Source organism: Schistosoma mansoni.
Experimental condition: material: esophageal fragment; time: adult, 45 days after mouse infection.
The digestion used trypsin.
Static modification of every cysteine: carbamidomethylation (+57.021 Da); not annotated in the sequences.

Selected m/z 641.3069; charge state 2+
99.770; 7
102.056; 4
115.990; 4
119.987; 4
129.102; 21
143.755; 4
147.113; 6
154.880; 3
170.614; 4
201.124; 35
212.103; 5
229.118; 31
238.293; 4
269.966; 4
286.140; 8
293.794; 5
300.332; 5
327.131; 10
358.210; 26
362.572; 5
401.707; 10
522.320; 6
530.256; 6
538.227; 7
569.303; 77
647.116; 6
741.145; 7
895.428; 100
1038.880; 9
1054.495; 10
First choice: VEGTPNDPNPNK [99%]
Modifications: none
Formula: C53H84N16O21
Error: -0.3 ppm
Intensity explained: 77%
Species: Schistosoma mansoni
Neutral mass: 1280.599 Da
Residues the ladder does not order: V1-E2, P5-D7, P8-N9, P10-N11
Fragment ions: 102.056 (imm E), 129.102 (y(1)-H2O), 147.113 (y(1)), 201.124 (a(2)), 212.103 (int(PN)), 229.118 (b(2)), 286.140 (b(3)), 327.131 (int(PND)), 358.210 (y(3)), 538.227 (int(PNDPN)), 569.303 (y(5)), 895.428 (y(8))